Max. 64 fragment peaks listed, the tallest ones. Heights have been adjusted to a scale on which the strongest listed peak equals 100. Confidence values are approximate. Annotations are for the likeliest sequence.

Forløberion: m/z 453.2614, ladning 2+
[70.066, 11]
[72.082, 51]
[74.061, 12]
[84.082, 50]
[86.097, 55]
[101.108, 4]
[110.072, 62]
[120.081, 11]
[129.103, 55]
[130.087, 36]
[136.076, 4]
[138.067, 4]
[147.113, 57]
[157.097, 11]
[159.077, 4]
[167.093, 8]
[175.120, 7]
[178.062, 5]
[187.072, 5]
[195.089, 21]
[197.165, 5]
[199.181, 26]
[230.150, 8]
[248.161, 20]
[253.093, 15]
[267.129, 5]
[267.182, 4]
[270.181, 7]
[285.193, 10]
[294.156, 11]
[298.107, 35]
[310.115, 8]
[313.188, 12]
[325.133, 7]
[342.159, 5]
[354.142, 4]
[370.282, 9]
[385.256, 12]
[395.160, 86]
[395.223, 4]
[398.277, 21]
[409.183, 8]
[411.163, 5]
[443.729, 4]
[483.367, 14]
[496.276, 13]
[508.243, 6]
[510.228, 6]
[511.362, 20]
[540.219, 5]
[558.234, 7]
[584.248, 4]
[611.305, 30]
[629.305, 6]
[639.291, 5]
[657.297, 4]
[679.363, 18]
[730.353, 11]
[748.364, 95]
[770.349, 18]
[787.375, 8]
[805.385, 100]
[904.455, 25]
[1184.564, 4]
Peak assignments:
| m/z | ion |
|---|---|
| 147.113 | y1 |
| 298.107 | y2 |
| 395.160 | y3 |
| 508.243 | y4 |
| 285.193 | b3 |
| 398.277 | b4 |
| 511.362 | b5 |
| 129.103 | y1-H2O |
| 130.087 | y1-NH3 |
| 267.182 | b3-H2O |
| 101.108 | a1 |
| 370.282 | a4 |
| 483.367 | a5 |
| 270.181 | int(GVI) |
| 70.066 | imm. P |
| 72.082 | imm. V |
| 84.082 | imm. K-NH3 |
| 86.097 | imm. L/I |
Likeliest peptide: KGVIIPC(triox)K [0.90]
Formula: C39H72N10O12S
Theoretical neutral mass: 904.5052 Da
Intensity explained: 44%
From protein: Biotin carboxylase (SMACR_09567, A0A8S8ZG96)
Protein positions: 1182-1189
Protein's organism: Sordaria macrospora
Order taken from the database: K1-V3

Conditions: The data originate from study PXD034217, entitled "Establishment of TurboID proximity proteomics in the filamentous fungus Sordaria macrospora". Sample organism: Sordaria macrospora. The sample: material: mycelium; medium: Sordaria Westergaard's medium with 50 nM biotin and 40 mg/L arginine; time: 4 days growth; treatment: biotin boost 10 µM, 30 min; extract: biotin affinity purification (Strep-Tactin). Proteins were cut into peptides with trypsin. Measurements were performed with Q Exactive HF as the instrument. Fragments with a clear isotope pattern were recalculated as singly charged ions.